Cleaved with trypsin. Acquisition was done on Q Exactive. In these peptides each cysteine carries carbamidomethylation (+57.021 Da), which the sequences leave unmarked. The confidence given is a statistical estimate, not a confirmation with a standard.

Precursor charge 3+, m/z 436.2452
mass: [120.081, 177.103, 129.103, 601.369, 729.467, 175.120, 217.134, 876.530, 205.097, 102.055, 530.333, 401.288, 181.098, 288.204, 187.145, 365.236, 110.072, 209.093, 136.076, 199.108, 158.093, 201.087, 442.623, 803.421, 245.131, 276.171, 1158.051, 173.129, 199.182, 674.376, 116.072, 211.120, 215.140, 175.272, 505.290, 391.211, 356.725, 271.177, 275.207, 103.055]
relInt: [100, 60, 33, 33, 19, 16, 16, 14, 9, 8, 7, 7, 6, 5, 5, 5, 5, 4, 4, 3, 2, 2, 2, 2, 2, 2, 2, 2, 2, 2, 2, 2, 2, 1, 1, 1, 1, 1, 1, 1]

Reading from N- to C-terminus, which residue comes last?
R, arginine.

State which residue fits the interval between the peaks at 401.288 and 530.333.
The spacing of 129.045 matches glutamate (E), whose residue mass is 129.043.

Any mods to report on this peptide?
The answer is no.

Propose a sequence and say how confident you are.
GFEPFKAELIR
Match confidence: very high

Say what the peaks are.
102.06 imm(E); 120.08 imm(F); 158.09 y1-NH3; 175.12 y1; 177.10 a2; 201.09 int(AE); 205.10 b2; 217.13 int(PF-CO); 245.13 int(PF); 271.18 y2-NH3; 276.17 int(FK); 288.20 y2; 356.73 y6-NH3++; 365.24 y6++; 401.29 y3; 530.33 y4; 601.37 y5; 729.47 y6; 876.53 y7